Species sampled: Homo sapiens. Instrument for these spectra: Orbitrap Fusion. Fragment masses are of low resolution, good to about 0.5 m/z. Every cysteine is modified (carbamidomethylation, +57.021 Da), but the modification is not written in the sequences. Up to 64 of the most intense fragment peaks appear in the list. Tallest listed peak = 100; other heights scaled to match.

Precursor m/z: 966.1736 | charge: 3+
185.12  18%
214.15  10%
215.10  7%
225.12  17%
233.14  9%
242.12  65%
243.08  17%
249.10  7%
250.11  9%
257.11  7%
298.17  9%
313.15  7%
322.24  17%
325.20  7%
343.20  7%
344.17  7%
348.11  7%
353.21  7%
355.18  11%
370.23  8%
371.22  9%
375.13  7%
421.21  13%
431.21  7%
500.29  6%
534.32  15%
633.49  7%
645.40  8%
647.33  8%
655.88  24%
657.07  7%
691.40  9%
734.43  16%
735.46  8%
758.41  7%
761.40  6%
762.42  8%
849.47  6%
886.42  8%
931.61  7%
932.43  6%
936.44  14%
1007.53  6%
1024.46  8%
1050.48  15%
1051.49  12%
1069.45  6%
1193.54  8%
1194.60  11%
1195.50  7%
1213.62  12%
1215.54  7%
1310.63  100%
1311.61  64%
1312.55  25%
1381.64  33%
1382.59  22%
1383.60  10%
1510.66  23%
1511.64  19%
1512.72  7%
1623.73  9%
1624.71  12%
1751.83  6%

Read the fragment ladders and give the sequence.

From precursor m/z 966.1736 and charge 3+, the neutral mass comes to 2895.499 Da.

Reading the y ions from the C-terminus, with water plus a proton (19.018) as the start:
y 185.12: +166.10 = a gap (residues unknown)
y 322.24: +137.12 = H
y 421.21: +98.97 = V
y 534.32: +113.11 = L/I
y 633.49: +99.17 = V
y 734.43: +100.94 = T
y 849.47: +115.04 = D
y 936.44: +86.97 = S
y 1050.48: +114.04 = N
y 1213.62: +163.14 = Y
y 1310.63: +97.01 = P
y 1381.64: +71.01 = A
y 1510.66: +129.02 = E
y 1623.73: +113.07 = L/I
y 1751.83: +128.10 = K/Q
Going from the last y ion to the whole peptide (MH+): 1144.68 = a gap (residues unknown)

b series, read from the N-terminus, beginning at a proton (1.007):
b2 242.12: +241.11 = possibly K/Q + L/I (order not shown)
b3 355.18: +113.06 = L/I

Between the cleavages of b 355.18 and y 1751.83, by the precursor mass: 790.50 = a gap (residues unknown)

That gives {241.11}L{790.50}(K/Q)LEAPYNSDTVLVH{166.10}; these steps do not settle the rest. Leu and Ile weigh the same, so both are written L.

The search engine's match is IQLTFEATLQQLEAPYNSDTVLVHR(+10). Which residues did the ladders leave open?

241.11 = IQ (calculated 241.143)
790.50 = TFEATLQ (calculated 790.386)
166.10 = R(+10) (calculated 166.109)
Its calculated mass is 2895.501 Da, and the precursor gives 2895.499.

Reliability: 99%
Annotation:
y1 +R(+10): 185.12
y2 +H: 322.24
y3 +V: 421.21
y4 +L: 534.32
y5 +V: 633.49
y6 +T: 734.43
y7 +D: 849.47
y8 +S: 936.44
y9 +N: 1050.48
y10 +Y: 1213.62
y11 +P: 1310.63
y11^2: 655.88
y12 +A: 1381.64
y12^2: 691.40
y13 +E: 1510.66
y14 +L: 1623.73
y15 +Q: 1751.83
b2 +IQ: 242.12
b3 +L: 355.18
b13^2: 758.41
b18^2: 1024.46
y16-H2O^2: 931.61
b2-NH3: 225.12
b8-H2O: 886.42
a2: 214.15
y6+i: 735.46
y9+i: 1051.49
y11+i: 1311.61
y12+i: 1382.59
y13+i: 1511.64